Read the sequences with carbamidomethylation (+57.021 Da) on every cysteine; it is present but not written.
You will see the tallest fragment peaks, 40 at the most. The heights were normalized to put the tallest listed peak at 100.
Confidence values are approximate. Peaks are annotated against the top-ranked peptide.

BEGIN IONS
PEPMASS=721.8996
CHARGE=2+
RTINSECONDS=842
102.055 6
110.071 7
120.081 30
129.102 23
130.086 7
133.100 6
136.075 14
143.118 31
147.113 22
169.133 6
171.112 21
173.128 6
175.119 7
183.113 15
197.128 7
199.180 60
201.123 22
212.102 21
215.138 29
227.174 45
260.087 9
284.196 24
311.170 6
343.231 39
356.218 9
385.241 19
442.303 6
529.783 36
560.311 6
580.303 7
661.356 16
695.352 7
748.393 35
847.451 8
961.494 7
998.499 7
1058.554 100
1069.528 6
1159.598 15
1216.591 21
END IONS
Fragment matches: 143.118 a2 | 171.112 b2 | 173.128 SI-28 internal | 175.119 y1 | 183.113 SI-18 internal | 197.128 LT-18 internal | 199.180 LL-28 internal | 201.123 SI internal | 212.102 PN internal | 215.138 LT internal | 227.174 LL internal | 284.196 b3 | 311.170 PNV internal | 385.241 b4 | 529.783 y11^2 | 560.311 y6 | 580.303 y12^2 | 661.356 y7 | 748.393 y8 | 847.451 y9 | 961.494 y10 | 1058.554 y11 | 1159.598 y12
Candidate peptides:
1) GLLTPNVSTSIGAGR (confidence 99%)
Modifications: none | Elemental formula: C61H107N19O21 | Matched intensity: 71% | Cleavages seen: 9 of 14 | Taxon: Dictyostelium discoideum

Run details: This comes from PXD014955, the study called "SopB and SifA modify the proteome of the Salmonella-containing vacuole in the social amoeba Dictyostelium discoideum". Species listed for the study: Dictyostelium discoideum and Salmonella enterica subsp. enterica serovar Typhimurium str. 14028S. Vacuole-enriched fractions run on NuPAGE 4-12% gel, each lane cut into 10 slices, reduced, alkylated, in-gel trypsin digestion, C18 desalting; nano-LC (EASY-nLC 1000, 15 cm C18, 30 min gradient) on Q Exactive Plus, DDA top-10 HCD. Recorded for this sample: fraction: gel slice 2. Proteins were digested with trypsin. Fragmentation technique: HCD.